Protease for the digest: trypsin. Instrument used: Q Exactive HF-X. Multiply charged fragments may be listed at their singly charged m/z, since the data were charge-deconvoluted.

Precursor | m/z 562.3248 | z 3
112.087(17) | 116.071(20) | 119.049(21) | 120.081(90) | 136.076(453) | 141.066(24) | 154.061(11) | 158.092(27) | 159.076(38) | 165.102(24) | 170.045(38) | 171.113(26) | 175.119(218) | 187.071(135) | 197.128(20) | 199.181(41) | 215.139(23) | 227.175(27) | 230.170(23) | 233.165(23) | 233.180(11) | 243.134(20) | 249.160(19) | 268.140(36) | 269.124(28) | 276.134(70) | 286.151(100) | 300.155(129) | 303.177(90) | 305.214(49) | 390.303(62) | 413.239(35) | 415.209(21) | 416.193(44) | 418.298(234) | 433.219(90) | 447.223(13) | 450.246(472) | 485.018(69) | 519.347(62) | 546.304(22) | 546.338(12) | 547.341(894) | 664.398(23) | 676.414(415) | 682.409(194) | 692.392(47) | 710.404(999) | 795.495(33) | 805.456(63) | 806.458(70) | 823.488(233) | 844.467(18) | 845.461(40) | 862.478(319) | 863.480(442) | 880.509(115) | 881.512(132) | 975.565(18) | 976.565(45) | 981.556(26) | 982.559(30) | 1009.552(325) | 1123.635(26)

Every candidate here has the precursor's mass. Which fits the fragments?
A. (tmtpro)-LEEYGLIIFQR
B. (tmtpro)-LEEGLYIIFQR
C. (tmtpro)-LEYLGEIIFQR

C - (tmtpro)-LEYLGEIIFQR. b and y ions matched in the spectrum: 7 for A, 7 for B and 13 for C.

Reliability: 99%
Assignments: 175.119 = y1; 303.177 = y2; 450.246 = y3; 676.414 = y5; 805.456 = y6; 862.478 = y7; 975.565 = y8; 418.298 = b1; 547.341 = b2; 710.404 = b3; 823.488 = b4; 880.509 = b5; 1009.552 = b6; 158.092 = y1-17; 286.151 = y2-17; 433.219 = y3-17; 546.304 = y4-17; 844.467 = y7-18; 692.392 = b3-18; 390.303 = a1; 519.347 = a2; 682.409 = a3; 795.495 = a4; 981.556 = a6; 159.076 = internal GE-28; 171.113 = internal LG; 187.071 = internal GE; 199.181 = internal II-28; 215.139 = internal EI-28; 227.175 = internal II; 243.134 = internal EI; 276.134 = internal FQ; 300.155 = internal LGE; 413.239 = internal LGEI; 112.087 = imm R-17; 120.081 = imm F; 136.076 = imm Y; 305.214 = cleaved tag; 982.559 = a6 M+1